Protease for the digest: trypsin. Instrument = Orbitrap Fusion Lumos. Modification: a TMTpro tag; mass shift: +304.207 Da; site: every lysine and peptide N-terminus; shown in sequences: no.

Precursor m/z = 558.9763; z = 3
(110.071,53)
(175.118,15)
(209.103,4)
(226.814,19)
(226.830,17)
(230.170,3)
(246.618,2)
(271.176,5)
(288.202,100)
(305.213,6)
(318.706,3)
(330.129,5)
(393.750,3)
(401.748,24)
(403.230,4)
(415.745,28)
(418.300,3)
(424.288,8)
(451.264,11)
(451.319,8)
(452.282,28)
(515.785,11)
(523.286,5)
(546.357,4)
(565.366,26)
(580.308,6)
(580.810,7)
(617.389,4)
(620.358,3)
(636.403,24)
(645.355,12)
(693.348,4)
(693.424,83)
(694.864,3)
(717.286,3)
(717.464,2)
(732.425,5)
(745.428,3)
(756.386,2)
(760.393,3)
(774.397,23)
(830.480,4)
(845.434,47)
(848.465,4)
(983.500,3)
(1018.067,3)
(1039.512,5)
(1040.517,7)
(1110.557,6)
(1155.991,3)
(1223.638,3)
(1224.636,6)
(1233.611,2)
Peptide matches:
- FLAGHAEELDLR | very high, 99%
Modifications: only the fixed ones
Molecular formula: C69[13C]7H120N18[15N]2O22
Error: +0.5 ppm
Explained intensity: 78%
Backbone bonds with an ion: 11 of 11
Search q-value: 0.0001
Assigned peaks: Imm-H at 110.071; y1 at 175.118; internal HA at 209.103; y2-NH3 at 271.176; y2 at 288.202; intact tag at 305.213; internal AEE at 330.129; y3 at 403.230; b5++ at 415.745; a1 at 424.288; b6++ at 451.264; b1 at 452.282; b7++ at 515.785; b2 at 565.366; b8++ at 580.308; b8++ 13C at 580.810; b3 at 636.403; y5 at 645.355; b4 at 693.424; y6-H2O at 756.386; y6 at 774.397; b5 at 830.480; y7 at 845.434; y9 at 1039.512; y10 at 1110.557; y11 at 1223.638